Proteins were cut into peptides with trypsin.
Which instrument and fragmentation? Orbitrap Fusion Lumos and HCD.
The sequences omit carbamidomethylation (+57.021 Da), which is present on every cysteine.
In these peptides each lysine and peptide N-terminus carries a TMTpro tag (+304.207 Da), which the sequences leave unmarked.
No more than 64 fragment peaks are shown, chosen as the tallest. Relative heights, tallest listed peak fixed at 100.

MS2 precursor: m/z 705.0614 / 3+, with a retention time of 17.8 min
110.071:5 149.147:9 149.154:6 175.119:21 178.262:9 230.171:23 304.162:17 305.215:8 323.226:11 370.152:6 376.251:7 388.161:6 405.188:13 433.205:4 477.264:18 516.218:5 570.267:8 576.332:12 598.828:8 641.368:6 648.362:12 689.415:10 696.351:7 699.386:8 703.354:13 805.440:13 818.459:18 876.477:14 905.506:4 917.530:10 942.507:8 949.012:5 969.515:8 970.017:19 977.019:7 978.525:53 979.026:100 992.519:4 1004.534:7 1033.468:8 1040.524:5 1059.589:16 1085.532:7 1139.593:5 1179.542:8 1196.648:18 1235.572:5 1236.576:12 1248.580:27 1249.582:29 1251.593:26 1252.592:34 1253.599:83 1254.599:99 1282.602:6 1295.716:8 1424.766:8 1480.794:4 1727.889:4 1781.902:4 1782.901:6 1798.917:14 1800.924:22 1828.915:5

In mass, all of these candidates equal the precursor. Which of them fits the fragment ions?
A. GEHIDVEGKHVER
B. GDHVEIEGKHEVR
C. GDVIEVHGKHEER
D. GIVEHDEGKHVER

Select C (GDVIEVHGKHEER). Looking at matched b and y ions, we get 5 for A, 4 for B, 17 for C and 5 for D.

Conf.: firm, 99%
Annotated peaks:
175.119 → y1
304.162 → y2
433.205 → y3
570.267 → y4
1059.589 → y6
1196.648 → y7
598.828 → y7++
1295.716 → y8
648.362 → y8++
1424.766 → y9
876.477 → y12++
477.264 → b2
576.332 → b3
689.415 → b4
818.459 → b5
917.530 → b6
905.506 → b11++
699.386 → p-NH3+++
110.071 → Imm-H
305.215 → whole tag